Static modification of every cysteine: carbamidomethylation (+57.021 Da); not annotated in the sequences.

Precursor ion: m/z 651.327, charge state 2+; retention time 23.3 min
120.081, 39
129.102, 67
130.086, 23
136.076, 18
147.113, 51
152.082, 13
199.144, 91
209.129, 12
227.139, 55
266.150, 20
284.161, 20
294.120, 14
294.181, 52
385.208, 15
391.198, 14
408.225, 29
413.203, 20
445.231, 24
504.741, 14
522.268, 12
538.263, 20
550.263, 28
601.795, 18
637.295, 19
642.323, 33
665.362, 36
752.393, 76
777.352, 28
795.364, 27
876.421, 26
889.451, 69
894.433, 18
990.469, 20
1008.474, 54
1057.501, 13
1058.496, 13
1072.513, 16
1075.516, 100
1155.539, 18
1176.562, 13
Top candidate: (+26.02)-VTGEHSGTVNFK
Match confidence: low
Precursor neutral mass: 1300.639 Da
Identified fragments:
| m/z | ion |
|---|---|
| 120.081 | immonium F |
| 129.102 | y1-H2O+ |
| 130.086 | y1-NH3+ |
| 147.113 | y1+ |
| 199.144 | a2+ |
| 209.129 | b2-H2O+ |
| 227.139 | b2+ |
| 266.150 | b3-H2O+ |
| 284.161 | b3+ |
| 294.181 | y2+ |
| 385.208 | a4+ |
| 391.198 | y3-NH3+ |
| 408.225 | y3+ |
| 413.203 | b4+ |
| 445.231 | y8++ |
| 504.741 | b10++ |
| 522.268 | a5+ |
| 538.263 | y10++ |
| 550.263 | b5+ |
| 637.295 | b6+ |
| 642.323 | prec-H2O++ |
| 665.362 | y6+ |
| 752.393 | y7+ |
| 777.352 | b8-H2O+ |
| 795.364 | b8+ |
| 876.421 | b9-H2O+ |
| 889.451 | y8+ |
| 894.433 | b9+ |
| 990.469 | b10-H2O+ |
| 1008.474 | b10+ |
| 1057.501 | y10-H2O+ |
| 1058.496 | y10-NH3+ |
| 1075.516 | y10+ |
| 1155.539 | b11+ |
| 1176.562 | y11+ |

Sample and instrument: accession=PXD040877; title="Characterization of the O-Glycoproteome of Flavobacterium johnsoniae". Source species: Flavobacterium johnsoniae UW101. The peptides result from digestion with trypsin. Instrument of acquisition: Orbitrap Fusion Lumos.